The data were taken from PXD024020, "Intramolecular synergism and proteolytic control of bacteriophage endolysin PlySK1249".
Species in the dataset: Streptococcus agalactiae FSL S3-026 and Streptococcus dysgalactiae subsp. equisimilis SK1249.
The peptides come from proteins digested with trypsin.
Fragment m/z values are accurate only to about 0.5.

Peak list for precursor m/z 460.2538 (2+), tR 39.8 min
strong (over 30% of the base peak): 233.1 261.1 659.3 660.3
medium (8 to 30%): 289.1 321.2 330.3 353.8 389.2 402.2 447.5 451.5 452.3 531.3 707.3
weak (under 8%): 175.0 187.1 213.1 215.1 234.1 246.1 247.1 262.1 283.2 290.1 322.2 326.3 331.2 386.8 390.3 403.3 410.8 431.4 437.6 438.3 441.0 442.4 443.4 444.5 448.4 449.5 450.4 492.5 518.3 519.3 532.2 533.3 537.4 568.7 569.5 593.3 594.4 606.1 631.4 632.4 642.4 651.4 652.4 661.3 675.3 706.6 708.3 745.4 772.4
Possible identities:
1) FIQELNR, confident, 99%
Formula: C41H66N12O12 | Calculated monoisotopic mass: 918.4923 Da | Backbone bonds with an ion: 5 of 6 | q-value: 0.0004 | Measured neutral mass: 918.493 Da
Marked peaks: y5 = 659.3; y5 13C = 660.3; b2 = 261.1; a2 = 233.1; y4 = 531.3; parent-18^2+ = 451.5; y5^2+ = 330.3; b3 = 389.2; y5-18^2+ = 321.2; y2 = 289.1; y3 = 402.2; b5 = 631.4; y4 13C = 532.2; b4 = 518.3; b3 13C = 390.3; b5 13C = 632.4; y5-17 = 642.4; b6 = 745.4; b4 13C = 519.3; y3 13C = 403.3